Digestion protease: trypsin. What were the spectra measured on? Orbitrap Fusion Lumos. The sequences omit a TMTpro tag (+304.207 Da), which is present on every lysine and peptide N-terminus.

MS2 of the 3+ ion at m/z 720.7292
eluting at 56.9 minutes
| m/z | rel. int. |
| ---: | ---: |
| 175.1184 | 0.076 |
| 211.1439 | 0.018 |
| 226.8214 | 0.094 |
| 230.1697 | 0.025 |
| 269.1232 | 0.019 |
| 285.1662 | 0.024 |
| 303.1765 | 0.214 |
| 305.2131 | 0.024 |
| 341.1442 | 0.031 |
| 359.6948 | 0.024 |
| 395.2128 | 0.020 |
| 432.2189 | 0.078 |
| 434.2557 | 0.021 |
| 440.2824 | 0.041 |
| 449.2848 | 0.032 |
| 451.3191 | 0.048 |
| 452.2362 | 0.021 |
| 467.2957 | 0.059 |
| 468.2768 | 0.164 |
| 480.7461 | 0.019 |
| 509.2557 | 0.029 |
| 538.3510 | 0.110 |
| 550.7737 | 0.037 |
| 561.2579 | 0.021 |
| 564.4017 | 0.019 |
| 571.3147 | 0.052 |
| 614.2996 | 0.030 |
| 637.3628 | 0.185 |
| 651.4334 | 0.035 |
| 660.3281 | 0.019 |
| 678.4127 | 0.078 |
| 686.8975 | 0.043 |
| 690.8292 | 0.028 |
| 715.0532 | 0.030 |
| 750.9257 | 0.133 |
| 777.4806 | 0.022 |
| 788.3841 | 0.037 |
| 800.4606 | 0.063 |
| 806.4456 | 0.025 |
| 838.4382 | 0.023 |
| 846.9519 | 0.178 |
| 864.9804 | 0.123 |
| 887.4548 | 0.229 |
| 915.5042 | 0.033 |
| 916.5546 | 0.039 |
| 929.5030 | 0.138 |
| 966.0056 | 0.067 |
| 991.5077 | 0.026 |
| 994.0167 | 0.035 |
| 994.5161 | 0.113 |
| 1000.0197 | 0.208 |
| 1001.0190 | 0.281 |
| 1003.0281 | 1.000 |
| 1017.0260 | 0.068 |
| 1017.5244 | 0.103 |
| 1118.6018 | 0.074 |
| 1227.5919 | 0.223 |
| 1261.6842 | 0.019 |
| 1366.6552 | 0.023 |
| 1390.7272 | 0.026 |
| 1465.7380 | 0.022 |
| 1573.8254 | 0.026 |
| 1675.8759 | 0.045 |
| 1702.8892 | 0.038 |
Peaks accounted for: 175.12 -> y1, 211.14 -> internal PI, 285.17 -> y2-H2O, 303.18 -> y2, 305.21 -> cleaved tag, 341.14 -> internal PQD, 432.22 -> y3, 440.28 -> a1, 467.30 -> b5++, 468.28 -> b1, 561.26 -> y4, 614.30 -> y10++, 637.36 -> b8++, 660.33 -> y5, 678.41 -> b3, 686.90 -> b9++, 715.05 -> prec-NH3+++, 750.93 -> b10++, 777.48 -> b4, 788.38 -> y6, 800.46 -> b11++, 838.44 -> y14-NH3++, 846.95 -> y14++, 864.98 -> b12++, 887.45 -> y7, 916.55 -> b5-NH3, 929.50 -> b13++, 1227.59 -> y10, 1366.66 -> y11-NH3, 1465.74 -> y12-NH3, 1675.88 -> y14-NH3
Plausible peptides:
  YPIVRPQDVQVEEQR [0.99]
Theoretical neutral mass: 2159.1660 Da; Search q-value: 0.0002; Residues the ladder does not order: P2-I3, P6-D8